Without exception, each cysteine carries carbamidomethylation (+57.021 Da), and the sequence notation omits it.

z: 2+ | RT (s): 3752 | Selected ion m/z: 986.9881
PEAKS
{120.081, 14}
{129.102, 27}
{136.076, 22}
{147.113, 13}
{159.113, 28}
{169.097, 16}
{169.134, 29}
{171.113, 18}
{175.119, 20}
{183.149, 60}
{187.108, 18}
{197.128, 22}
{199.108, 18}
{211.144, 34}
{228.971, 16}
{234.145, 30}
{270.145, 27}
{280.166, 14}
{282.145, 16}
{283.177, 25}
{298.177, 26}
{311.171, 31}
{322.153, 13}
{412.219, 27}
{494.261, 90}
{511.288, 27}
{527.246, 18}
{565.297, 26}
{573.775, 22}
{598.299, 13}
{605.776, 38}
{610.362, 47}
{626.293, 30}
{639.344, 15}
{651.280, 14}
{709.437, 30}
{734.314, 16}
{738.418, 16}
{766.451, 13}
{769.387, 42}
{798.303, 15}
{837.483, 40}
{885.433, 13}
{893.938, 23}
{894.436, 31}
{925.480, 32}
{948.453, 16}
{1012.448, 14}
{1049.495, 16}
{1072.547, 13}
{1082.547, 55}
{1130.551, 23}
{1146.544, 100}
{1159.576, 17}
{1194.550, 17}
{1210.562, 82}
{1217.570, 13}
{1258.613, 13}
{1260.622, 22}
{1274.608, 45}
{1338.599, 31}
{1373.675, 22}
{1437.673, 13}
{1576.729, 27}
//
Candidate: SVPLSNDTSFGVGFAPYSK
Chance of being right: 99%
Alternative assignments: -
Modified residues: none; Formula: C90H133N21O29; Matched intensity: 34%; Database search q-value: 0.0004; Neutral mass: 1971.962 Da; Order not shown by the fragments: S1-V2, P3-L4, S5-D7, G11-V12, G13-F14, P16-Y17
Peaks accounted for: 120.081 -> immonium F; 129.102 -> y1-H2O; 136.076 -> immonium Y; 147.113 -> y1; 159.113 -> a2; 169.097 -> b2-H2O; 187.108 -> b2; 234.145 -> y2; 280.166 -> internal-PLS-H2O; 298.177 -> internal-PLS; 412.219 -> internal-PLSN; 494.261 -> y4; 527.246 -> internal-PLSND; 565.297 -> y5; 769.387 -> y7; 893.938 -> y17^2; 894.436 -> y17^2 isotope; 925.480 -> y9; 1072.547 -> y10; 1159.576 -> y11; 1260.622 -> y12; 1576.729 -> y15

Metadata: Experimental condition: organism: Metallosphaera javensis and Candidatus Micrarchaeota ARM-1; material: whole cells; treatment: co-culture with symbiont ARM-1. The protease used was trypsin. Fragmentation by HCD; spectra measured on Orbitrap Exploris 480.